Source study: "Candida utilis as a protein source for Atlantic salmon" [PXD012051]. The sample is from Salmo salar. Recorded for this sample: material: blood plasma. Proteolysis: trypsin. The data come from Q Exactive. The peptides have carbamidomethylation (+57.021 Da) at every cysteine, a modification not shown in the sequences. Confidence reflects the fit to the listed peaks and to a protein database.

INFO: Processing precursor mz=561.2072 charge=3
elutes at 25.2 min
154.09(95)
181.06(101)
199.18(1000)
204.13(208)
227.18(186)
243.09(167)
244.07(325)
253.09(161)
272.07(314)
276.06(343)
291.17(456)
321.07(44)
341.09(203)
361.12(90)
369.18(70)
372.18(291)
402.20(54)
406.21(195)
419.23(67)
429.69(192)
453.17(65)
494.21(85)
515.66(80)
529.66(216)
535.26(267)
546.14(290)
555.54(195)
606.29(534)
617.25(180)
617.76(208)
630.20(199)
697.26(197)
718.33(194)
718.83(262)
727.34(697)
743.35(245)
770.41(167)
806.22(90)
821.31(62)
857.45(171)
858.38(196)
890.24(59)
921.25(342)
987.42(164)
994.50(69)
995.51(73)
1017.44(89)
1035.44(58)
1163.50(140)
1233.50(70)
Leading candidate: QCCDMEDHAECVK [0.99]
PTMs: only the fixed ones
Calculated monoisotopic mass: 1680.6000 Da
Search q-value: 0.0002
Peptide ends: one end was not made by the enzyme
Order not fixed by the main ion series: Q1-C2, D4-M5, C11-K13
What each peak is: [(253.09, "int. DH"), (272.07, "b2-NH3"), (276.06, "int. CD"), (321.07, "int. CC"), (361.12, "int. AEC"), (372.18, "y6++"), (406.21, "y3"), (429.69, "y7++"), (453.17, "int. EDHA"), (494.21, "y8++"), (529.66, "b8-H2O++"), (535.26, "y4"), (546.14, "b4-H2O"), (606.29, "y5"), (617.25, "y10++"), (697.26, "y11++"), (743.35, "y6"), (806.22, "b6-H2O"), (858.38, "y7"), (921.25, "b7-H2O"), (987.42, "y8")]